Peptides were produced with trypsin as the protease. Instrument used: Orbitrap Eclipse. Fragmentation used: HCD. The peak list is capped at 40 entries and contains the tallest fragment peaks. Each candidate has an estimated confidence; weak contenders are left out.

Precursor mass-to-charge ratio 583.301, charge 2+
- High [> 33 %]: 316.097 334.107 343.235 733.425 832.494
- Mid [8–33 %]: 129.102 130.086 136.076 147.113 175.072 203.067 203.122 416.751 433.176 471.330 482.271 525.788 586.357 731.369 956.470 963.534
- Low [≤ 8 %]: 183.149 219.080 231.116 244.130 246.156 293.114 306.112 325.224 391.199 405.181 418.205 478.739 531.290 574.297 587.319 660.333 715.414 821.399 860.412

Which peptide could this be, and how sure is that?
DSMVFDKPVK
Probability: 99%

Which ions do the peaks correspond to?
129.102 (y1-H2O); 130.086 (y1-NH3); 147.113 (y1); 175.072 (a2); 203.067 (b2); 203.122 (int(MV-CO)); 219.080 (int(SM)); 231.116 (int(MV)); 244.130 (int(DK)); 306.112 (a3); 316.097 (b3-H2O); 325.224 (y3-H2O); 334.107 (b3); 343.235 (y3); 391.199 (int(FDK)); 405.181 (a4); 416.751 (y7++); 433.176 (b4); 471.330 (y4); 482.271 (y8++); 525.788 (y9++); 574.297 (precursor-H2O++); 586.357 (y5); 715.414 (y6-H2O); 733.425 (y6); 832.494 (y7); 963.534 (y8)
Apparently also in the isolation window: AAYEAELGDAR, 2+, precursor 583.28. Ions: 246.156 (y2); 418.205 (y4); 531.290 (y5); 660.333 (y6); 731.369 (y7); 860.412 (y8)